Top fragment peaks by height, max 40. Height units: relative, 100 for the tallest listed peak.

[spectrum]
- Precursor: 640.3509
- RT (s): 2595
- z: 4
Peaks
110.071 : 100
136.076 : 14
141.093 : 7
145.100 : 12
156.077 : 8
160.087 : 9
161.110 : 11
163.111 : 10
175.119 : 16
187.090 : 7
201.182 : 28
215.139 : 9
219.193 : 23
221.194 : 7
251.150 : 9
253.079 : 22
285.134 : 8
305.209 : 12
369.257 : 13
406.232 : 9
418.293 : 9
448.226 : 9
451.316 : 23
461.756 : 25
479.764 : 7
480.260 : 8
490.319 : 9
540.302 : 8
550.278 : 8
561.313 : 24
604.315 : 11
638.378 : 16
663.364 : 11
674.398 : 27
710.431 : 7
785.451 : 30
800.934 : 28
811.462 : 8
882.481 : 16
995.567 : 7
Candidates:
- (+304.21)-K(+304.21)LEASSSSSDFHLLWSR (0.50)
- (+304.21)-K(+304.21)IEASSSSSDFHLLWSR (0.50)
Interpreted peaks, assuming the first: y1 = 175.12; y3 = 448.23; y4 = 561.31; y5 = 674.40; y6 = 811.46; y6 2+ = 406.23; y7 2+ = 479.76; b1 2+ = 369.26; b3 2+ = 490.32; b10 2+ = 800.93; int HL = 251.15; int FH = 285.13; Imm-H = 110.07

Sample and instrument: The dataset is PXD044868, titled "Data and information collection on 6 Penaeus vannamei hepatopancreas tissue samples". The sample comes from Penaeus vannamei. Recorded for this sample: material: hepatopancreas; treatment: white spot syndrome virus infection; time: 12 h post infection. Digested with trypsin. Measurements were performed with Q Exactive HF as the instrument.